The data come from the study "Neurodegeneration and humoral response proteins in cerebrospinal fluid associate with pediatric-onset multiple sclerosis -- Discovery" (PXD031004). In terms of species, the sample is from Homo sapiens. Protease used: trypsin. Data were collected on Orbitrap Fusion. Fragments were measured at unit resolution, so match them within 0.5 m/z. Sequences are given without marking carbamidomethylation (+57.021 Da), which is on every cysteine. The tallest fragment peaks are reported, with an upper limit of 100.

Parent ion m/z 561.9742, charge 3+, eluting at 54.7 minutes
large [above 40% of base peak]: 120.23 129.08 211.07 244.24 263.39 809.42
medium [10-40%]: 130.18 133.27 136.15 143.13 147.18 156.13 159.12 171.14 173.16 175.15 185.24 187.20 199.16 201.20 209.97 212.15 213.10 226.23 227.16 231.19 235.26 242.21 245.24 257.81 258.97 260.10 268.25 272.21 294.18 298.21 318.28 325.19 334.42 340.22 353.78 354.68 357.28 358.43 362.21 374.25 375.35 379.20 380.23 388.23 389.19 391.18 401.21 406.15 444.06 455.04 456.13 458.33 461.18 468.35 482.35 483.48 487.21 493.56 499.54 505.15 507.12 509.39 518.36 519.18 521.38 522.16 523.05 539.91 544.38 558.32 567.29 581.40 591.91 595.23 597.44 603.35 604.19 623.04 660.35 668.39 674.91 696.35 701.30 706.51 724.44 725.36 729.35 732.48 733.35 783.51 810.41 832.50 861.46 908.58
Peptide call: VSPAVADAVVTAFPSPR, probability 65%
Assigned peaks:
- y1, 175.15
- y2, 272.21
- y5, 603.35
- y10^2, 523.05
- b2, 187.20
- a2, 159.12
- imm. F, 120.23